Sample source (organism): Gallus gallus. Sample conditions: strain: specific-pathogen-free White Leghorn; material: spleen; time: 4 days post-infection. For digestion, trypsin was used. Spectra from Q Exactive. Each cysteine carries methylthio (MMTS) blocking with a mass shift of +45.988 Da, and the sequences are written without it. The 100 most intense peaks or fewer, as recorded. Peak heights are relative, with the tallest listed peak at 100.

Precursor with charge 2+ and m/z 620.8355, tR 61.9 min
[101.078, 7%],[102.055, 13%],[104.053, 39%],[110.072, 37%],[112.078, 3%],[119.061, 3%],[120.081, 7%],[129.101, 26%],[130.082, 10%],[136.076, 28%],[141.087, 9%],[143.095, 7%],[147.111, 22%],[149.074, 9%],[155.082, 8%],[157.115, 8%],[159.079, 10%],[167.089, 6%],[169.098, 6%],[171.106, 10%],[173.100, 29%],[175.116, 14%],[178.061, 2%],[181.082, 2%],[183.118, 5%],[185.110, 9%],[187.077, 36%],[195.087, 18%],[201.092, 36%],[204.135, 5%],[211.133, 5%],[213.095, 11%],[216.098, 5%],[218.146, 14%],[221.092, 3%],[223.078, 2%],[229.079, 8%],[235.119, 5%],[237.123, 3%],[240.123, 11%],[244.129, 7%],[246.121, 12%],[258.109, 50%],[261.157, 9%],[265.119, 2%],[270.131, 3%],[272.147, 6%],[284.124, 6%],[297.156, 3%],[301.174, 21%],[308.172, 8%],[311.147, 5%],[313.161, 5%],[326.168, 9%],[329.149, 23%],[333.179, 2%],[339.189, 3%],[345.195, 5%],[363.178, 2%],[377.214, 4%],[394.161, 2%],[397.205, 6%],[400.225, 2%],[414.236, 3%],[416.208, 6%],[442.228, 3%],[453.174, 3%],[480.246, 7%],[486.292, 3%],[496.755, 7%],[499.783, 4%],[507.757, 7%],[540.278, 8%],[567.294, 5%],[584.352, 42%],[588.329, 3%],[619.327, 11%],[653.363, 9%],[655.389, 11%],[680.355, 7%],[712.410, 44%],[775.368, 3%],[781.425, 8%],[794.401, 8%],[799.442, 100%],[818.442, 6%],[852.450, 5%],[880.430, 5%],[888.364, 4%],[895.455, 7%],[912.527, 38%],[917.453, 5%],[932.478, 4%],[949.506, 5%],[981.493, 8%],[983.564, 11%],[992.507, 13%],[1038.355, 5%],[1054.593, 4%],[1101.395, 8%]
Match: GEAALSGAPAALGR
How sure: very high, 99%
Calculated mass: 1239.6571 Da
Precursor error: -0.6 ppm
Bonds covered: 7 of 13
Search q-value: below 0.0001
Species: Gallus gallus
Observed mass: 1239.656 Da
Assigned peaks: 584.352 is y6 | 655.389 is y7 | 712.410 is y8 | 799.442 is y9 | 400.225 is y9++ | 912.527 is y10 | 983.564 is y11 | 1054.593 is y12 | 258.109 is b3 | 329.149 is b4 | 442.228 is b5 | 781.425 is y9-H2O | 159.079 is a2 | 414.236 is a5 | 216.098 is internal SGA | 297.156 is internal GAPA | 102.055 is imm. E